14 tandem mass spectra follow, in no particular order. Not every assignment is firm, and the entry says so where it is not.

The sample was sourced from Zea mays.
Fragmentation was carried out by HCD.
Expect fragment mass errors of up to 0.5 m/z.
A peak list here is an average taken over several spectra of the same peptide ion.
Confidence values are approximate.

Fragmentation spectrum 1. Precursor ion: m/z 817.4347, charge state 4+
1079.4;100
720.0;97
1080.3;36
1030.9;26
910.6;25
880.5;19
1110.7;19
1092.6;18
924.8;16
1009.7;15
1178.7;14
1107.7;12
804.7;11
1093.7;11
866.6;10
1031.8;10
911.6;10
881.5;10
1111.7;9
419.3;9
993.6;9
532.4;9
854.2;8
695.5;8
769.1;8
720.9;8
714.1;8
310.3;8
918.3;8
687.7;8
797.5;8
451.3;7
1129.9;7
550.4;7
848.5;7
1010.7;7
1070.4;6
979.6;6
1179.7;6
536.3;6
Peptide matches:
1) LPAHLYTNVTPPQQVAGSTIANLSTRPEYK (99%)
Elemental formula: C146H232N40O45 | Explained intensity: 78% | Protein: Trimethyltridecatetraene synthase (CYP92C6, A0A1D6F9Y9) | Location: 522-551
Interpreted peaks: y2 = 310.3, y4 = 536.3, y7 = 880.5, y8 = 993.6, y9 = 1107.7, y10 = 1178.7, y14^2 = 769.1, y15^2 = 804.7, y16^2 = 854.2, y17^2 = 918.3, y19^2 = 1030.9, y19^3 = 687.7, y20^2 = 1079.4, y20^3 = 720.0, y21^2 = 1129.9, b4 = 419.3, b5 = 532.4, b6 = 695.5, b8 = 910.6, b9 = 1009.7, b10 = 1110.7, b10-H2O = 1092.6, b19-H2O^2 = 979.6, y7 M+1 = 881.5, b8 M+1 = 911.6, b9 M+1 = 1010.7, b10 M+1 = 1111.7

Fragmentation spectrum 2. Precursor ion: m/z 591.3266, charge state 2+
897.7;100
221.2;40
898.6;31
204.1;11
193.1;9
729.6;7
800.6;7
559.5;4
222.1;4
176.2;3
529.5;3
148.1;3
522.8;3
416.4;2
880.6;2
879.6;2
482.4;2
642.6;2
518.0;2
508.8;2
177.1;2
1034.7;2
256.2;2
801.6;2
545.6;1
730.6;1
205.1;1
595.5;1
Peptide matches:
1) M(ox)HPASLILGAR (99%)
Elemental formula: C51H88N16O14S | Explained intensity: 62%
Interpreted peaks: y4 = 416.4, y5 = 529.5, y7 = 729.6, y8 = 800.6, y9 = 897.7, y9-NH3 = 880.6, y7 M+1 = 730.6, y8 M+1 = 801.6, y9 M+1 = 898.6

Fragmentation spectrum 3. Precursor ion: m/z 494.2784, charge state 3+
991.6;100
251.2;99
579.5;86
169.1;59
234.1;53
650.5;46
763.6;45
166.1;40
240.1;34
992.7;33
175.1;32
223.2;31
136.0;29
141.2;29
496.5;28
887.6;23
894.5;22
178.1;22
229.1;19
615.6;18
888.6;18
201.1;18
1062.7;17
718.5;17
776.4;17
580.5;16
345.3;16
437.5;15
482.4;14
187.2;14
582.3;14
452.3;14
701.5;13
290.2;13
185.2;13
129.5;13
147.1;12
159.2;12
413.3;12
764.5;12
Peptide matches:
1) LHPAAPMLAPHVAR (99%)
Elemental formula: C67H109N21O15S | Explained intensity: 55%
Interpreted peaks: y1 = 175.1, y3 = 345.3, y4 = 482.4, y5 = 579.5, y5^2 = 290.2, y6 = 650.5, y7 = 763.6, y8 = 894.5, y9 = 991.6, y9^2 = 496.5, y10 = 1062.7, b2 = 251.2, b7 = 718.5, a2 = 223.2, y5 M+1 = 580.5, y7 M+1 = 764.5, y9 M+1 = 992.7

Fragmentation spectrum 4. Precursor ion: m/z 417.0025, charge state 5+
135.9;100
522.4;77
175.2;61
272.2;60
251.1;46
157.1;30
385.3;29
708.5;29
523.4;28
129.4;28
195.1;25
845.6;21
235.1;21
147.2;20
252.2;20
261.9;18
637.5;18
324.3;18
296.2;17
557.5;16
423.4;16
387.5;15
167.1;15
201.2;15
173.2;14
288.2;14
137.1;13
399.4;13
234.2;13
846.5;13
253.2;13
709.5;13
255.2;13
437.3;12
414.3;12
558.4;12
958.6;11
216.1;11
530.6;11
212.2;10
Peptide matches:
1) LSSDYDFGHTLHAN(deam)HLPR (99%)
Elemental formula: C92H133N27O29 | Explained intensity: 52%
Interpreted peaks: y1 = 175.2, y2 = 272.2, y3 = 385.3, y4 = 522.4, y4^2 = 261.9, y5 = 637.5, y6 = 708.5, y7 = 845.6, y7^2 = 423.4, y8 = 958.6, y9^2 = 530.6, b2 = 201.2, b3 = 288.2, y1-H2O = 157.1, y2-NH3 = 255.2, a2 = 173.2, y4 M+1 = 523.4, y6 M+1 = 709.5, y7 M+1 = 846.5

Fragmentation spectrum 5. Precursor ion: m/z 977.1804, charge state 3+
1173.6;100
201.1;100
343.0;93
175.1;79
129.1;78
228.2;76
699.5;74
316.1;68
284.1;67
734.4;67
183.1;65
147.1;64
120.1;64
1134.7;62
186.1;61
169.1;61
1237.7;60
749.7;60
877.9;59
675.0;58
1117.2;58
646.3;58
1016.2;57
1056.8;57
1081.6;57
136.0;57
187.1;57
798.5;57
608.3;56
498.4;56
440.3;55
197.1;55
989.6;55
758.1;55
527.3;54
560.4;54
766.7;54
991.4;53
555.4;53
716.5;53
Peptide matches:
1) LNDLQLALAAAVAEKEEASEEIHSLHK (90%)
Elemental formula: C127H209N35O44 | Explained intensity: 31%
Interpreted peaks: y1 = 147.1, y2 = 284.1, y6 = 734.4, y18^2 = 989.6, y20^2 = 1081.6, y21^2 = 1117.2, y22^2 = 1173.6, y23^2 = 1237.7, b2 = 228.2, b3 = 343.0, y1-H2O = 129.1

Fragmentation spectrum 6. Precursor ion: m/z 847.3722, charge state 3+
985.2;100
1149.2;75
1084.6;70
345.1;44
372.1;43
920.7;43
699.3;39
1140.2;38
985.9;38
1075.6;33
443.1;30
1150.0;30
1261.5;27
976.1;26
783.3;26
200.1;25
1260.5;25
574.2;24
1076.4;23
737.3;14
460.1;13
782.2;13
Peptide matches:
1) LEEAQEEN(deam)GAAHANGDAEETQTPK (70%)
2) LEEAQEENGAAHAN(deam)GDAEETQTPK (10%)
3) LEEAQ(deam)EENGAAHANGDAEETQTPK (5%)
Interpreted peaks (best match): y3 = 345.1, y5 = 574.2, y10 = 1075.6, y12 = 1260.5, y13^2 = 699.3, y18^2 = 920.7, y19^2 = 985.2, y21^2 = 1084.6, b3 = 372.1, b4 = 443.1, b22^2 or y22^2 = 1149.2, y10 M+1 = 1076.4

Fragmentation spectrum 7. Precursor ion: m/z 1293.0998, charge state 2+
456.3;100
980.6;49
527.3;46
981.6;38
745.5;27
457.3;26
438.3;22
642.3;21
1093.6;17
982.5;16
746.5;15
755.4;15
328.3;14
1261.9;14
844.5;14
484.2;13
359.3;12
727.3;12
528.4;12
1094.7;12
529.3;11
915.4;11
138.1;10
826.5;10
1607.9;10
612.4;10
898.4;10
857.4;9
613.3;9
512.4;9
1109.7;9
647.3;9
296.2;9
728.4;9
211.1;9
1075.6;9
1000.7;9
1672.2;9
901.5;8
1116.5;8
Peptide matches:
1) PSESQTDVATM(ox)EALEPQIDAPPDK (98%)
Elemental formula: C108H173N27O44S | Explained intensity: 70%
Interpreted peaks: y3 = 359.3, y4 = 456.3, y5 = 527.3, y6 = 642.3, y7 = 755.4, y9 = 980.6, y10 = 1109.7, b7 = 745.5, b8 = 844.5, b9 = 915.4, y4-H2O = 438.3, b3-H2O = 296.2, b5-NH3 = 512.4, b6-H2O = 612.4, b7-H2O = 727.3, b8-H2O = 826.5, b9-NH3 = 898.4, y4 M+1 = 457.3, y5 M+1 = 528.4, b7 M+1 = 746.5, y9 M+1 = 981.6

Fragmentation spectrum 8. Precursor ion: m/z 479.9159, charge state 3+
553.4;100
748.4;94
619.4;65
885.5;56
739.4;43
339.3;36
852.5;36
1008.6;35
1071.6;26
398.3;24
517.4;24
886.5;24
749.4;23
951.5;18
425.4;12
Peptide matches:
1) PGVLSVHEGNDVSK (90%)
Elemental formula: C61H100N18O22 | Explained intensity: 69%
Interpreted peaks: y6 = 619.4, y7 = 748.4, y8 = 885.5, y10 = 1071.6, a4 = 339.3, b6 or b11^2 = 553.4, y7 M+1 = 749.4, y8 M+1 = 886.5

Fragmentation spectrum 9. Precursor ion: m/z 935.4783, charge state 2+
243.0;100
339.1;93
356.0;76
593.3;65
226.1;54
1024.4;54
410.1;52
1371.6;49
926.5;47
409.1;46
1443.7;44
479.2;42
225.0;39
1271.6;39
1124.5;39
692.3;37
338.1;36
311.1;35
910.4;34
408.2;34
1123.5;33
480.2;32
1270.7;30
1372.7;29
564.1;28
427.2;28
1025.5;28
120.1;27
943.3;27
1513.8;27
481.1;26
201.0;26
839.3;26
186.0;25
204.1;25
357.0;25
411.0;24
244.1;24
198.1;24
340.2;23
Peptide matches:
1) QNLAATFVN(deam)AFVNAGFGK (99%)
Elemental formula: C86H128N22O25 | Explained intensity: 65%
Interpreted peaks: y2 = 204.1, y4 = 408.2, y5 = 479.2, y6 = 593.3, y7 = 692.3, y8 = 839.3, y9 = 910.4, y11 = 1124.5, y12 = 1271.6, y14 = 1443.7, b2 = 243.0, b3 = 356.0, b4 = 427.2, y2-H2O = 186.0, b2-H2O = 225.0, b3-H2O = 338.1, b3-NH3 = 339.1, b4-H2O = 409.1, b4-NH3 = 410.1, b9-NH3 = 943.3, parent-H2O^2 = 926.5, immonium F = 120.1, b3 M+1 = 357.0

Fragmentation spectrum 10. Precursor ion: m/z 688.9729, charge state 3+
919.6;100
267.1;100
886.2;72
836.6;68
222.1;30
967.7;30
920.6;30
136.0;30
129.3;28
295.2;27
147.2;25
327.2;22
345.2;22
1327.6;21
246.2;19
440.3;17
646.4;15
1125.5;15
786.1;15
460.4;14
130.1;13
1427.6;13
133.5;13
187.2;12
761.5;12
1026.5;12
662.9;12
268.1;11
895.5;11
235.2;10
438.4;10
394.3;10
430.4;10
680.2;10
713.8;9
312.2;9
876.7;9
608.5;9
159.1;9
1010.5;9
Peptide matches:
1) MYVTMDRYEN(deam)DWDVVK (99%)
Elemental formula: C91H133N21O30S2 | Explained intensity: 52% | Protein: 2,3-bisphosphoglycerate-independent phosphoglycerate mutase (P30792) | Location: 207-222
Interpreted peaks: y1 = 147.2, y2 = 246.2, y3 = 345.2, y4 = 460.4, y5 = 646.4, y6 = 761.5, y10^2 = 662.9, y12^2 = 786.1, y13^2 = 836.6, y14^2 = 886.2, y15^2 = 967.7, b2 = 295.2, b3 = 394.3, y1-H2O = 129.3, a2 = 267.1, immonium W = 159.1

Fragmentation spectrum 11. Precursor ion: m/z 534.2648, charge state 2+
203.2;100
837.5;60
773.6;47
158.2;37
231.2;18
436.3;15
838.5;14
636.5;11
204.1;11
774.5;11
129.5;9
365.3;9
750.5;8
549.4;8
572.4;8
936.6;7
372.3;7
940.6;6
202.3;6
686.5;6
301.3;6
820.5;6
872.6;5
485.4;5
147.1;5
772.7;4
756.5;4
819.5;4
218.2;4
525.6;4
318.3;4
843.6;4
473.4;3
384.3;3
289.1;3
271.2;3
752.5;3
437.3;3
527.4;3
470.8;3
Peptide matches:
1) MVSNSLAM(ox)AK (99%)
Elemental formula: C43H78N12O15S2 | Explained intensity: 59%
Interpreted peaks: y1 = 147.1, y2 = 218.2, y3 = 365.3, y4 = 436.3, y5 = 549.4, y6 = 636.5, y7 = 750.5, y8 = 837.5, y9 = 936.6, b2 = 231.2, b3 = 318.3, y8-H2O = 819.5, y8-NH3 = 820.5, b7-NH3 = 686.5, a2 = 203.2, y4 M+1 = 437.3, y8 M+1 = 838.5

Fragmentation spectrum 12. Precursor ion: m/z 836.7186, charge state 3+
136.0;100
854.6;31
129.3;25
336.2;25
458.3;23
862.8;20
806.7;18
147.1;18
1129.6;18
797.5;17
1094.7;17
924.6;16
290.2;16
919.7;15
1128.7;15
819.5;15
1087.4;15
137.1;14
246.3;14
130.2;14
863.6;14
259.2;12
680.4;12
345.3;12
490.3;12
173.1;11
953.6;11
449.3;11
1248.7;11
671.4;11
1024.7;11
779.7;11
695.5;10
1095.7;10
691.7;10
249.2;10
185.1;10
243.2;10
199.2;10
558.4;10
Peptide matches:
1) N(deam)GYGDYLIEEEEGLN(deam)DHNVVVK (95%)
Elemental formula: C109H162N26O42 | Explained intensity: 48%
Interpreted peaks: y1 = 147.1, y2 = 246.3, y3 = 345.3, y5 = 558.4, y6 = 695.5, y14^2 = 806.7, y15^2 = 862.8, y16^2 = 919.7, y19^2 = 1087.4, y20^3 = 779.7, b2 = 173.1, b3 = 336.2, b6 = 671.4, y14-H2O^2 = 797.5, b5-H2O = 490.3, immonium Y = 136.0

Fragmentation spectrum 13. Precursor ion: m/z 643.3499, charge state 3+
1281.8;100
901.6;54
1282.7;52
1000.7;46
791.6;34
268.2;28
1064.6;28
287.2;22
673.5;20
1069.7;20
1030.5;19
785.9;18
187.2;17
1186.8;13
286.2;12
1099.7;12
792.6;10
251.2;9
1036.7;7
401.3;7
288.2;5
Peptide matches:
1) LMLAFAPDYDHLPLIAK (90%)
Elemental formula: C92H142N20O23S | Explained intensity: 45%
Interpreted peaks: y7 = 791.6, y9 = 1069.7, y11 = 1281.8, y14^2 = 785.9, a4 = 401.3, y7 M+1 = 792.6, y11 M+1 = 1282.7

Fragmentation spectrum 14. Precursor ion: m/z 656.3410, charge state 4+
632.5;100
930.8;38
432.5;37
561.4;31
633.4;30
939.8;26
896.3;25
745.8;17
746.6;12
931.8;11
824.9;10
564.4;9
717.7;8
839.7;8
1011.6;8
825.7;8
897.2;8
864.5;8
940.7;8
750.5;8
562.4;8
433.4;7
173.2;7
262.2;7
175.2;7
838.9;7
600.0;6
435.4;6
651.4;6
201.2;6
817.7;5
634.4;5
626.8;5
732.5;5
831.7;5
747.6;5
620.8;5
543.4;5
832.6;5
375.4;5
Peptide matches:
1) LLAHESVGGFLTHAGWNSIAEGLSR (99%)
Elemental formula: C117H180N34O35 | Explained intensity: 72%
Interpreted peaks: y1 = 175.2, y2 = 262.2, y3 = 375.4, y4 = 432.5, y5 = 561.4, y6 = 632.5, b4 = 435.4, b5 = 564.4, b6 = 651.4, b7 = 750.5, b9 = 864.5, b10 = 1011.6, b14^2 = 717.7, b15^2 = 745.8, b16^2 = 838.9, b17^2 = 896.3, b18^2 = 939.8, y5-H2O = 543.4, b7-H2O = 732.5, b18-H2O^2 = 930.8, y4 M+1 = 433.4, y5 M+1 = 562.4